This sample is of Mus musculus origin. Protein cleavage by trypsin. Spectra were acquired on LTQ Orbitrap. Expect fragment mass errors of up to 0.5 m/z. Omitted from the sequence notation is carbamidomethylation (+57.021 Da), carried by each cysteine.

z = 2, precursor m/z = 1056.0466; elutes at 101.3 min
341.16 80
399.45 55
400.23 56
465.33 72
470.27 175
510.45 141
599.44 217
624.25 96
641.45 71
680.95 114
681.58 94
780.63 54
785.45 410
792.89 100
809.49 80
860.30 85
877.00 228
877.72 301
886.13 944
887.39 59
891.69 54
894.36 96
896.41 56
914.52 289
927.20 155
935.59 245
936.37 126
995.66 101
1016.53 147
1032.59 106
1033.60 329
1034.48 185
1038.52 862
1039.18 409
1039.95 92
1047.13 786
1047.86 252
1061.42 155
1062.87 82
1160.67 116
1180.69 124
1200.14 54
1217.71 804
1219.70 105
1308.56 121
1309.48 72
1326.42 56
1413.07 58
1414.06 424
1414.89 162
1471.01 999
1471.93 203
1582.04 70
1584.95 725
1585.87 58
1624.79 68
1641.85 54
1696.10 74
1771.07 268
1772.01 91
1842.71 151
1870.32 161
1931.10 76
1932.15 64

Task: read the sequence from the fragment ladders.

Neutral precursor mass: 2110.079 Da, from m/z 1056.0466 at charge 2+.

The y ladder begins at 19.018 (water plus a proton) and is read from the C-terminus:
y? 399.45: +380.43 = a stretch of undetermined residues
y? 470.27: +70.82 = A
y? 599.44: +129.17 = E
y? 785.45: +186.01 = W
y? 914.52: +129.07 = E
y? 1061.42: +146.90 = F
y? 1160.67: +99.25 = V
y? 1217.71: +57.04 = G
y? 1414.06: +196.35 = maybe P + V; order not shown
y? 1471.01: +56.95 = G
y? 1584.95: +113.94 = N
y? 1771.07: +186.12 = W
y? 1870.32: +99.25 = V
The gap from the last y ion to the whole peptide (MH+) is 240.77, which corresponds to maybe K/Q + L/I; order not shown

b ladder, starting at 1.007 for a proton, read from the N-terminus:
b? 341.16: +340.15 = a stretch of undetermined residues
b? 641.45: +300.29 = maybe H + Y, or N + W; order not shown
b? 894.36: +252.91 = maybe P + R; order not shown
b? 1641.85: +747.49 = a stretch of undetermined residues
b? 1931.10: +289.25 = maybe C(+57.02) + E; order not shown
From the last b ion to the whole peptide (MH+ - H2O): 161.98 = a stretch of undetermined residues

b 1931.10 plus y 399.45 differs from the neutral mass plus two protons by 218.46 = maybe A + F, or A + M(+15.99), or M + S; order not shown

Partial sequence: <gap 240.77>VWNG<gap 196.35>GVFEWEA<gap 218.46><gap 161.98>.

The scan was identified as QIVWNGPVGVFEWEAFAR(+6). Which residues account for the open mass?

- QI: calculated 241.143, observed 240.77
- PV: calculated 196.121, observed 196.35
- FA: calculated 218.106, observed 218.46
- R(+6): calculated 162.121, observed 161.98
The whole peptide comes to 2110.073 Da, against 2110.079 measured.

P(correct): 0.99
Peak identities: 399.45 -> y3+; 470.27 -> y4+; 599.44 -> y5+; 785.45 -> y6+; 914.52 -> y7+; 1061.42 -> y8+; 1160.67 -> y9+; 1217.71 -> y10+; 1414.06 -> y12+; 1471.01 -> y13+; 1584.95 -> y14+; 792.89 -> y14++; 1771.07 -> y15+; 886.13 -> y15++; 1870.32 -> y16+; 935.59 -> y16++; 341.16 -> b3+; 641.45 -> b5+; 894.36 -> b8+; 1641.85 -> b14+; 1931.10 -> b17+; 896.41 -> y7-H2O+; 510.45 -> b4-NH3+; 624.25 -> b5-NH3+; 681.58 -> b6-NH3+; 1032.59 -> b10-H2O+; 1033.60 -> b10-NH3+; 1180.69 -> b11-NH3+; 1624.79 -> b14-NH3+; 1696.10 -> b15-NH3+; 1047.13 -> p-H2O++; 1034.48 -> b10-NH3+ iso1; 1414.89 -> y12+ iso1; 1471.93 -> y13+ iso1; 1585.87 -> y14+ iso1; 1772.01 -> y15+ iso1; 1932.15 -> b17+ iso1